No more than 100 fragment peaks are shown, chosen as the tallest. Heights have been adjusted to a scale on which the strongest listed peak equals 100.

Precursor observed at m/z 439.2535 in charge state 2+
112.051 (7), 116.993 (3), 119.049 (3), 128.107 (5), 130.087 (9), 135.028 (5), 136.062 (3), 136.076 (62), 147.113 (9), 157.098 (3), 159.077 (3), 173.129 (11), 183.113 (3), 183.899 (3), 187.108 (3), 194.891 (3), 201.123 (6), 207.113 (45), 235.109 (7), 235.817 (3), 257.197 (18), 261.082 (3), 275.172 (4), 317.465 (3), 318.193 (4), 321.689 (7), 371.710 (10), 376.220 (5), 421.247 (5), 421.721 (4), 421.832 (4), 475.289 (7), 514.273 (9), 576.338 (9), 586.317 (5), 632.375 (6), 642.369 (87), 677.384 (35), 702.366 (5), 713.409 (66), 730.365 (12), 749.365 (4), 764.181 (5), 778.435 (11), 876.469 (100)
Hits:
#1 VTTTVTGAK | 99%
PTMs: none | Formula: C37H68N10O14 | Mass error: +0.9 ppm | Intensity explained: 17% | Protein match: Perilipin-2 (PLIN2, Q99541) | Protein's organism: Homo sapiens | Observed mass: 876.492 Da | Order taken from the database: G7-A8
Peak assignments: y7 = 677.384; y8 = 778.435; a2 = 173.129; y6 = 576.338; y1-NH3 = 130.087; y1 = 147.113; y5 = 475.289; b2 = 201.123; y4 = 376.220; y3 = 275.172; b2-H2O = 183.113

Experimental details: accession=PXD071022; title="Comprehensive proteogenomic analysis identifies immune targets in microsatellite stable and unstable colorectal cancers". Sample organism: Homo sapiens. Experimental condition: material: primary tumor tissue (colon); clinical group: gastrointestinal stromal tumor; extract: HLA class I peptides (W6/32 immunoprecipitation). No protease was used to prepare these peptides. Measured on Orbitrap Ascend.